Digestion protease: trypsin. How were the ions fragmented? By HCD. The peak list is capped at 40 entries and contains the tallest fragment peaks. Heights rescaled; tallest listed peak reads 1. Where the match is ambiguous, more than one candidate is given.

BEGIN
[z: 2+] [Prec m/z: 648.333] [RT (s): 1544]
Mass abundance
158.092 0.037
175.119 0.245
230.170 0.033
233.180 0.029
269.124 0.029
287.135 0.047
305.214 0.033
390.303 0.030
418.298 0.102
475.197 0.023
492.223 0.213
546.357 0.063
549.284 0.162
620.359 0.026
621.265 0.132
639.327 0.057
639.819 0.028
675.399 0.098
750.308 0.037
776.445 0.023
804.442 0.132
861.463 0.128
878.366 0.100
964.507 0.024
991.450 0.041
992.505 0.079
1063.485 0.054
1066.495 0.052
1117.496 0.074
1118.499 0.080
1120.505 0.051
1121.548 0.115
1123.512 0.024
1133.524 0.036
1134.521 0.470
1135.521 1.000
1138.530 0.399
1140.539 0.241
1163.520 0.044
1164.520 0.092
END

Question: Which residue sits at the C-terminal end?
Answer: Residue: arginine (R).

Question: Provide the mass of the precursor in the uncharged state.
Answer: By the relation M = (m/z − 1.00728) × 2, M is 1294.651 Da.

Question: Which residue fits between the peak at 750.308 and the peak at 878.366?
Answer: The spacing comes out at 128.058. That corresponds to glutamine (Q), residue mass 128.059.

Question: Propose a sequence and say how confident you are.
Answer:
* (tmtpro)-LQEEGMER (prob. 99%)

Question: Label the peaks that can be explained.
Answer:
158.09 y1-17
175.12 y1
287.14 y2-17
305.21 tag ion
390.30 a1
418.30 b1
475.20 y4-17
492.22 y4
546.36 b2
621.27 y5
639.33 prec-18^2+
639.82 prec-17^2+
675.40 b3
750.31 y6
776.45 a4
804.44 b4
861.46 b5
878.37 y7
964.51 a6
992.51 b6
1121.55 b7